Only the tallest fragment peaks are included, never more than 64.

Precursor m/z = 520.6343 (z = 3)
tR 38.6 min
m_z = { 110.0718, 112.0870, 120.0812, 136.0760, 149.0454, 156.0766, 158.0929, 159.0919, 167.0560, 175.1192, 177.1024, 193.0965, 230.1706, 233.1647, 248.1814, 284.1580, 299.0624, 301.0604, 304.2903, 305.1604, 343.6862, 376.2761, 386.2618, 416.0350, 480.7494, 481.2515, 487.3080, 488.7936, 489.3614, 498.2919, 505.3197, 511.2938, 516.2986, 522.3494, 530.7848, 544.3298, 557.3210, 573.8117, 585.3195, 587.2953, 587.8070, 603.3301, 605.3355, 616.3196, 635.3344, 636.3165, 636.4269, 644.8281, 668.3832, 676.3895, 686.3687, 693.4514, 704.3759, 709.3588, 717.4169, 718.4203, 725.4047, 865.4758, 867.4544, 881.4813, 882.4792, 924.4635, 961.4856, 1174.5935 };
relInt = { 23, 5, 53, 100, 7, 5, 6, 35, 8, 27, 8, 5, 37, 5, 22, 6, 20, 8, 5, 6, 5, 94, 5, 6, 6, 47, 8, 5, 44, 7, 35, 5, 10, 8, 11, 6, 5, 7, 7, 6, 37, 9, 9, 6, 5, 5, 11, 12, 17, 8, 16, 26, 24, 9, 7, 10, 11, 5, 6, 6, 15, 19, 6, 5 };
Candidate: (tmt)-GQTSTYGFLK(tmt)
How sure: 99%
Formula: C66[13C]8H116N14[15N]2O20
Calculated mass: 1558.8761 Da
Mass error: +3.2 ppm
Matched intensity: 46%
Cleavages seen: 7 of 9
Ion assignments:
120.0812,immonium F
136.0760,immonium Y
230.1706,cleaved tag
376.2761,y(1)
489.3614,y(2)
498.2919,b(3)-H2O
516.2986,b(3)
585.3195,b(4)-H2O
603.3301,b(4)
636.4269,y(3)
686.3687,b(5)-H2O
693.4514,y(4)
704.3759,b(5)
924.4635,b(7)

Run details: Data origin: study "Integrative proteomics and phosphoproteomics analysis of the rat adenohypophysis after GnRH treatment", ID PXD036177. The sample comes from Rattus norvegicus. The sample: material: adenohypophysis; multiplexed conditions: negative control and GnRH (gonadorelin) treated. The protease here was trypsin. Acquired on Q Exactive HF with HCD.